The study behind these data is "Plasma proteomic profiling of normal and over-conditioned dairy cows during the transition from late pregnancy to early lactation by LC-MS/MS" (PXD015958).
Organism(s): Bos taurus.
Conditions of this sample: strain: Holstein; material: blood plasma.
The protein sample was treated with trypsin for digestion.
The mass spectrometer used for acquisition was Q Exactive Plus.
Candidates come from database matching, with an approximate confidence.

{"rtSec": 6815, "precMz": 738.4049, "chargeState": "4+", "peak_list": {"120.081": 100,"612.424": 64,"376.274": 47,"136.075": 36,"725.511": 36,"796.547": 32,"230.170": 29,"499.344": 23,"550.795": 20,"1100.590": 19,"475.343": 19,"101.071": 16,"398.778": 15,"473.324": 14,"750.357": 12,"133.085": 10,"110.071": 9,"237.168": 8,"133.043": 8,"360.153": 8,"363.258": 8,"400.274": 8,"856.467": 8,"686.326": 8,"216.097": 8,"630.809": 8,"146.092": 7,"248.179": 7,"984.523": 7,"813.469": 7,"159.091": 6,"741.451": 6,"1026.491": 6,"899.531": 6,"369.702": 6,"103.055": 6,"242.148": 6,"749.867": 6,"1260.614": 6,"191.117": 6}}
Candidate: [TMT6plex]-GLVLIAFSQYLQQC[Carbamidomethyl]PFDEHVK[TMT6plex]
Confidence in the match: 0.99
Theoretical neutral mass: 2949.5828 Da
Error: +2.6 ppm
Bonds covered: 11 of 20
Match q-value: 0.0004
Protein: Albumin (ALB, P02769)
Location: 45-65
Protein's organism: Bos taurus
Precursor neutral mass: 2949.590 Da
Stretches of unproven order: G1-L2, F7-Q13, P15-F16, E18-H19
Annotated peaks:
| m/z | ion |
|---|---|
| 101.071 | imm Q |
| 110.071 | imm H |
| 120.081 | imm F |
| 133.043 | imm C(cam) |
| 136.075 | imm Y |
| 216.097 | int SQ |
| 230.170 | cleaved tag |
| 242.148 | int LQ |
| 360.153 | int PFD |
| 376.274 | y1 |
| 400.274 | b2 |
| 475.343 | y2 |
| 499.344 | b3 |
| 550.795 | y7 2+ |
| 612.424 | b4 |
| 630.809 | y8 2+ |
| 686.326 | y9-NH3 2+ |
| 725.511 | b5 |
| 741.451 | y4 |
| 749.867 | y10-H2O 2+ |
| 750.357 | y10-NH3 2+ |
| 796.547 | b6 |
| 856.467 | y5 |
| 1100.590 | y7 |
| 1260.614 | y8 |